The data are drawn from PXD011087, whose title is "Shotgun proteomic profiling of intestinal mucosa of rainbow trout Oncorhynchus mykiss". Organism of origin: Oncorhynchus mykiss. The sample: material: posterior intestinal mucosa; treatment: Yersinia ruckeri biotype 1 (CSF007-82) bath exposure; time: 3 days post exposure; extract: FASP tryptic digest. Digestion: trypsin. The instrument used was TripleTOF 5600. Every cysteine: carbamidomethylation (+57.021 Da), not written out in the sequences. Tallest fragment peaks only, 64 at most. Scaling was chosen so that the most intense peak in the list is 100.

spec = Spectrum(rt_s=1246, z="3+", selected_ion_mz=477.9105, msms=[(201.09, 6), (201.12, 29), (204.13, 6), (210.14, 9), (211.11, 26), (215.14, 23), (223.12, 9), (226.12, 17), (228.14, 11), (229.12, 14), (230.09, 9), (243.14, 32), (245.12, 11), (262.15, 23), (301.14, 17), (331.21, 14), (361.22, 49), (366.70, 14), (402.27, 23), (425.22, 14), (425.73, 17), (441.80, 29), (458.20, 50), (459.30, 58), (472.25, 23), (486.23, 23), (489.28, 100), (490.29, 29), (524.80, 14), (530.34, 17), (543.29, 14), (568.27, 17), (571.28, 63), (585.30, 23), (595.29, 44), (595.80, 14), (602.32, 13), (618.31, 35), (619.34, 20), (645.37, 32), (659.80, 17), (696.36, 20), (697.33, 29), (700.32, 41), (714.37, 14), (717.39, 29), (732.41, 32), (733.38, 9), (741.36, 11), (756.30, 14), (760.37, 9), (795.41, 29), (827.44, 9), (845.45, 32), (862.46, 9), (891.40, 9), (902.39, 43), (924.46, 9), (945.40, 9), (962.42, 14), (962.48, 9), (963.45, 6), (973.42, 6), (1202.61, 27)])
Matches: {"DRGELESDAGVRK": 0.99}
Modifications: none
Chemical formula: C57H98N20O23
Precursor mass error: -1.2 ppm
Matched intensity: 27%
Bond coverage: 6 of 12
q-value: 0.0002
Protein: Sodium/potassium-transporting ATPase subunit beta (atp1b1a, A0A8C7LFX7)
Protein's organism: Oncorhynchus mykiss
Neutral mass: 1430.710 Da
Annotation: 571.28: b5+, 459.30: y4+, 458.20: b4+, 902.39: b8+, 700.32: b6+, 732.41: y7+, 645.37: y6+, 530.34: y5+, 366.70: y7++, 543.29: y10-H2O++, 228.14: AGV internal, 973.42: b9+